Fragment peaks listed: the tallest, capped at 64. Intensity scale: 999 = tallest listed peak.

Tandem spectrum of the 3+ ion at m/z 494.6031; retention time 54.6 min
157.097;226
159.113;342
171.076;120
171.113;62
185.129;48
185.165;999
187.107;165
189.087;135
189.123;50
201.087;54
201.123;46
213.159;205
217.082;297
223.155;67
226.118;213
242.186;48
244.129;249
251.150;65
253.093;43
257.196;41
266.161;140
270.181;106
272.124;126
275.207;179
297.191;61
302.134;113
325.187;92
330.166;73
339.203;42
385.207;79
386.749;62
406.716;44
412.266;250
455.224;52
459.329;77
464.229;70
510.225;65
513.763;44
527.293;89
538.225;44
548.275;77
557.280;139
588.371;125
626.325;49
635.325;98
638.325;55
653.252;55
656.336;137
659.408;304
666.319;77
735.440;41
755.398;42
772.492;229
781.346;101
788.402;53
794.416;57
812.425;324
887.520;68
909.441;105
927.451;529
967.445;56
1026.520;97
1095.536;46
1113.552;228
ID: VIGVSVDGVEDHKK
How sure: 99%
Alternatives: nothing close
PTMs: none | Elemental formula: C64H108N18O22 | Precursor mass error: -0.7 ppm | Source protein: Alkyl hydroperoxide reductase C (SPO3383, Q5LN29) | Location: 66-79 | Protein's organism: Ruegeria pomeroyi | Observed mass: 1480.787 Da
Peak labels:
157.097;226 [internal GV]
159.113;342 [internal VS-28]
171.076;120 [?]
171.113;62 [internal IG]
185.129;48 [?]
185.165;999 [a2]
187.107;165 [internal VS]
189.087;135 [?]
189.123;50 [?]
201.087;54 [?]
201.123;46 [?]
213.159;205 [b2]
217.082;297 [?]
223.155;67 [?]
226.118;213 [internal GVS-18]
242.186;48 [a3]
244.129;249 [internal GVS]
251.150;65 [?]
253.093;43 [internal DH]
257.196;41 [y2-18]
266.161;140 [internal HK]
270.181;106 [b3]
272.124;126 [internal VDG]
275.207;179 [y2]
297.191;61 [?]
302.134;113 [internal SVD]
325.187;92 [?]
330.166;73 [?]
339.203;42 [?]
385.207;79 [?]
386.749;62 [?]
406.716;44 [y7(2+)]
412.266;250 [y3]
455.224;52 [y8-18(2+)]
459.329;77 [?]
464.229;70 [y8(2+)]
510.225;65 [?]
513.763;44 [y9(2+)]
527.293;89 [y4]
538.225;44 [?]
548.275;77 [y10-18(2+)]
557.280;139 [y10(2+)]
588.371;125 [?]
626.325;49 [y12-18(2+)]
635.325;98 [y12(2+)]
638.325;55 [y5-18]
653.252;55 [?]
656.336;137 [y5]
659.408;304 [?]
666.319;77 [?]
735.440;41 [?]
755.398;42 [y6]
772.492;229 [?]
781.346;101 [?]
788.402;53 [?]
794.416;57 [y7-18]
812.425;324 [y7]
887.520;68 [?]
909.441;105 [y8-18]
927.451;529 [y8]
967.445;56 [?]
1026.520;97 [y9]
1095.536;46 [y10-18]
1113.552;228 [y10]
Probable co-eluting peptide: TDLAEALKK, charge 2, m/z 494.79; its peaks: 217.082 -> b2, 330.166 -> b3, 459.329 -> y4, 588.371 -> y5, 659.408 -> y6, 772.492 -> y7, 887.520 -> y8

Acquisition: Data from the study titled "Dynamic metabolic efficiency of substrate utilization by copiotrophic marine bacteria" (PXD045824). Species listed for the study: Alteromonas macleodii and Ruegeria pomeroyi DSS-3. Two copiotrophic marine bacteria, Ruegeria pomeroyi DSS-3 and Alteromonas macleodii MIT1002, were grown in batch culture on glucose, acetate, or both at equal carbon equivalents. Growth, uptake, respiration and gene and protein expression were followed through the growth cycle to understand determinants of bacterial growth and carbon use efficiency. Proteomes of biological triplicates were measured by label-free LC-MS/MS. Sample details: strain: DSS-3; material: cells; medium: acetate. Proteins were proteolysed with trypsin. MS instrument: Orbitrap Fusion.